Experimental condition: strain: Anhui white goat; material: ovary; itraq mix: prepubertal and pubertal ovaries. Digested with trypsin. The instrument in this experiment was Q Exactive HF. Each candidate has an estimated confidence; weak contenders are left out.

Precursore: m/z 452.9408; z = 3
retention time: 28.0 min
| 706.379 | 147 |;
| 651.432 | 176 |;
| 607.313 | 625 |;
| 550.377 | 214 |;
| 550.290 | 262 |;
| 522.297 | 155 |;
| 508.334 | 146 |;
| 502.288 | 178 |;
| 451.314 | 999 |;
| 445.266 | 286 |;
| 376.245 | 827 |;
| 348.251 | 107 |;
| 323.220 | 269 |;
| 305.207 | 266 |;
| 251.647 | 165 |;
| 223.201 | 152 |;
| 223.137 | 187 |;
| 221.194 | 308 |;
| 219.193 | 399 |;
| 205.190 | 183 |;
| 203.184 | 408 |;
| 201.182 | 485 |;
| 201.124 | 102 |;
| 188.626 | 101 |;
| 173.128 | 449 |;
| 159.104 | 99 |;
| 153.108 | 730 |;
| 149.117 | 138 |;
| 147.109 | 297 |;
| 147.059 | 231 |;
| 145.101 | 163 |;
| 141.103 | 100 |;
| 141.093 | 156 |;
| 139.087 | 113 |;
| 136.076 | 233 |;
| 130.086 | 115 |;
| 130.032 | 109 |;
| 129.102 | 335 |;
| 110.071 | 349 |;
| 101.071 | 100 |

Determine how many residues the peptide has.
Its length is 7 residues.

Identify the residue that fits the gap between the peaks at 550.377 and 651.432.
Taking the difference yields 101.055, in agreement with threonine (T), residue mass 101.048.

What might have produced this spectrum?
1. (+304.21)-AC(+71.04)GVTVK(+304.21), 0.90

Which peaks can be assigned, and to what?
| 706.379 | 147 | b4;
| 651.432 | 176 | y3;
| 607.313 | 625 | b3;
| 550.377 | 214 | y2;
| 550.290 | 262 | b2;
| 522.297 | 155 | a2;
| 508.334 | 146 | n/a;
| 502.288 | 178 | n/a;
| 451.314 | 999 | y1;
| 445.266 | 286 | n/a;
| 376.245 | 827 | b1;
| 348.251 | 107 | a1;
| 323.220 | 269 | n/a;
| 305.207 | 266 | intact tag;
| 251.647 | 165 | n/a;
| 223.201 | 152 | n/a;
| 223.137 | 187 | n/a;
| 221.194 | 308 | n/a;
| 219.193 | 399 | n/a;
| 205.190 | 183 | n/a;
| 203.184 | 408 | n/a;
| 201.182 | 485 | n/a;
| 201.124 | 102 | n/a;
| 188.626 | 101 | n/a;
| 173.128 | 449 | n/a;
| 159.104 | 99 | n/a;
| 153.108 | 730 | n/a;
| 149.117 | 138 | n/a;
| 147.109 | 297 | n/a;
| 147.059 | 231 | n/a;
| 145.101 | 163 | n/a;
| 141.103 | 100 | n/a;
| 141.093 | 156 | n/a;
| 139.087 | 113 | n/a;
| 136.076 | 233 | n/a;
| 130.086 | 115 | n/a;
| 130.032 | 109 | n/a;
| 129.102 | 335 | n/a;
| 110.071 | 349 | n/a;
| 101.071 | 100 | n/a

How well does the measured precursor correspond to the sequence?
Taking 452.9425 as the calculated m/z, the error equals -3.7 ppm.

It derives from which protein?
All-trans-retinol 13,14-reductase (RETSAT, A0A452DUL4), residues 330 to 336.